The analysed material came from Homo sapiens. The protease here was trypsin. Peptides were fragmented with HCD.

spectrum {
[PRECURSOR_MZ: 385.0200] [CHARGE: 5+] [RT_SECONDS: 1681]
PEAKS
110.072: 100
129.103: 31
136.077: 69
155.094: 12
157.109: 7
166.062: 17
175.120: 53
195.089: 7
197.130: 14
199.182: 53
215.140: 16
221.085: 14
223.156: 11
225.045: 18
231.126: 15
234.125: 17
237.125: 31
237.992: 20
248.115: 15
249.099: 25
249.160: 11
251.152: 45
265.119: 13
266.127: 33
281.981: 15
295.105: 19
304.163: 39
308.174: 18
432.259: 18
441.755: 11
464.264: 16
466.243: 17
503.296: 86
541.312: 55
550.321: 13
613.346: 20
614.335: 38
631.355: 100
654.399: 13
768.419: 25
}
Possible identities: {"RKHQITYLIHQAKER": "90%"}
Formula: C85H141N29O22 | Calculated monoisotopic mass: 1920.0806 Da | Precursor error: -8.8 ppm | Backbone bonds with an ion: 8 of 14 | Protein: Proline-rich protein PRCC (PRCC, Q92733) | Position in protein: 453-467 | Organism: Homo sapiens | Measured neutral mass: 1920.064 Da | Stretches of unproven order: R1-Q4, I5-Y7
Assigned peaks: 110.07: H immonium, 136.08: Y immonium, 157.11: y1-H2O, 175.12: y1, 197.13: IT-H2O internal, 215.14: IT internal, 223.16: IH-CO internal, 237.13: TY-CO internal, 251.15: IH internal, 265.12: TY internal, 266.13: HQ internal, 304.16: y2, 432.26: y3, 464.26: b7^2+, 503.30: y4, 550.32: b4, 613.35: y5-H2O, 614.34: y5-NH3, 631.36: y5, 768.42: y6